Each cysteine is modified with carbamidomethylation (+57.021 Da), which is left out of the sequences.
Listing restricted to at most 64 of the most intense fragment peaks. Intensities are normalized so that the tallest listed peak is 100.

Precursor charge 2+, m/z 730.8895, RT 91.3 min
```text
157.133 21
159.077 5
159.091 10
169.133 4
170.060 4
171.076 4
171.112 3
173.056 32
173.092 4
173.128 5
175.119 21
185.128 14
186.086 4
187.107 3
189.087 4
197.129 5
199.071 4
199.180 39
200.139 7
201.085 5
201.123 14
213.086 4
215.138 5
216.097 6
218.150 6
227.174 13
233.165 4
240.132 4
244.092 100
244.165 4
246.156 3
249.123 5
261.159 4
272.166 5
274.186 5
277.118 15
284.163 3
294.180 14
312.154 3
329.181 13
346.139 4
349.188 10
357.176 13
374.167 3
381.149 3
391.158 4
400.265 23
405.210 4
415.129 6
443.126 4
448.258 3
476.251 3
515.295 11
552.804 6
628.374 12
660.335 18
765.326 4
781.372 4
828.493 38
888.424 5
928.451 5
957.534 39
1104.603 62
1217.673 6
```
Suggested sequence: DGAIFEVTLDRPK
Assignment confidence: very strong, 99%
Chemical formula: C65H105N17O21
Calculated monoisotopic mass: 1459.7671 Da
Precursor error: -1.8 ppm
Matched intensity: 63%
Bonds covered: 9 of 12
Protein: Carnitinyl-CoA dehydratase (caiD-2, Q5LKU4)
Protein positions: 11-23
Protein's organism: Ruegeria pomeroyi
Measured neutral mass: 1459.764 Da
What each peak is:
b3	244.092
y9	1104.603
y8	957.534
y7	828.493
b2	173.056
y3	400.265
internal-AI-CO	157.133
internal-FE	277.118
internal-AI	185.128
internal-VT	201.123
b4	357.176
a4	329.181
y5	628.374
y4	515.295
a3	216.097
y9²⁺	552.804
y10	1217.673
internal-TL	215.138
internal-VT-CO	173.128
internal-FE-CO	249.123
internal-TL-H2O	197.129
y2	244.165
internal-IF-CO	233.165
internal-IF	261.159

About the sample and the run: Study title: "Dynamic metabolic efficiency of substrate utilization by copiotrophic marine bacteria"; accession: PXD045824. The study's record names Alteromonas macleodii and Ruegeria pomeroyi DSS-3. The enzyme used for digestion was trypsin. Instrument used: Orbitrap Fusion.